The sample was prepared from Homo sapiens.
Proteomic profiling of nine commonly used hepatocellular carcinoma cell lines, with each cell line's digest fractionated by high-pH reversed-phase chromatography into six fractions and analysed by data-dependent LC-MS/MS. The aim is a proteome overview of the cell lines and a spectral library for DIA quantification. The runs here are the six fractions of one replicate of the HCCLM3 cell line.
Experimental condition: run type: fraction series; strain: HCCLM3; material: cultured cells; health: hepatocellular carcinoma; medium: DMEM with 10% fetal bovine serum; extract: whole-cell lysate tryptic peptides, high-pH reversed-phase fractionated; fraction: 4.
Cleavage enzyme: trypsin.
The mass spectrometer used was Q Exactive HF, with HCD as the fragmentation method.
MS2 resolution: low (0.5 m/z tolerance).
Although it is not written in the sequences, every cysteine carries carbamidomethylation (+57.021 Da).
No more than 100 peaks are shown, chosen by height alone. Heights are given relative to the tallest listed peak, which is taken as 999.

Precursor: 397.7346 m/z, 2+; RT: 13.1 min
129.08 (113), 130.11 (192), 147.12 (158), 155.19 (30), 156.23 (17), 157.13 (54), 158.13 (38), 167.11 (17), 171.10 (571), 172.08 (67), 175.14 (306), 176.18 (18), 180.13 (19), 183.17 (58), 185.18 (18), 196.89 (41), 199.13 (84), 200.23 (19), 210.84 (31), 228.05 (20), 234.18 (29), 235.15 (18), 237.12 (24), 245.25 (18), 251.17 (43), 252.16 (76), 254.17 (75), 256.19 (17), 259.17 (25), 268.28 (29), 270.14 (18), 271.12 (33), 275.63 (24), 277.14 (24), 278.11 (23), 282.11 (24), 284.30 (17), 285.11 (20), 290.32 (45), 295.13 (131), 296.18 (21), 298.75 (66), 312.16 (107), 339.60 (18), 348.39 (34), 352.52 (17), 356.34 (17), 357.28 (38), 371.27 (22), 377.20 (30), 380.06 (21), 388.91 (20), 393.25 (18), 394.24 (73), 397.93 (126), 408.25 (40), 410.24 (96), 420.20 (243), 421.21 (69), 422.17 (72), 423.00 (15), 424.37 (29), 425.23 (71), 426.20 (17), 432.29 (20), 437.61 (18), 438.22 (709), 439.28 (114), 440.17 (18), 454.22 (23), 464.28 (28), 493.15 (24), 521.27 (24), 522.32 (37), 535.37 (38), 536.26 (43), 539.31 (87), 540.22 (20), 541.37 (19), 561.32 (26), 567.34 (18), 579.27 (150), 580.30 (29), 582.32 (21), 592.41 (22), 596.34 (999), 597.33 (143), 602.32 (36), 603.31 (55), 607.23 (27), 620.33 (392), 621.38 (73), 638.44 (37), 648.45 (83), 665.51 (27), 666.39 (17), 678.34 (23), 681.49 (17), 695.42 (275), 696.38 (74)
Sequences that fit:
1. VVGNLHR | very high, 99%
Precursor mass error: -1.5 ppm
From protein: 28S rRNA (cytosine(4447)-C(5))-methyltransferase (NOP2, P46087)
Location: 425-431
Stretches of unproven order: none
Identified fragments: 157.13 y1-H2O, 171.10 a2, 175.14 y1, 199.13 b2, 295.13 y2-NH3, 312.16 y2, 408.25 y3-NH3, 425.23 y3, 426.20 y3 isotope, 522.32 y4-NH3, 539.31 y4, 540.22 y4 isotope, 579.27 y5-NH3, 580.30 y5-NH3 isotope, 596.34 y5, 597.33 y5 isotope, 602.32 b6-H2O, 603.31 b6-NH3, 620.33 b6, 621.38 b6 isotope, 678.34 y6-NH3, 695.42 y6, 696.38 y6 isotope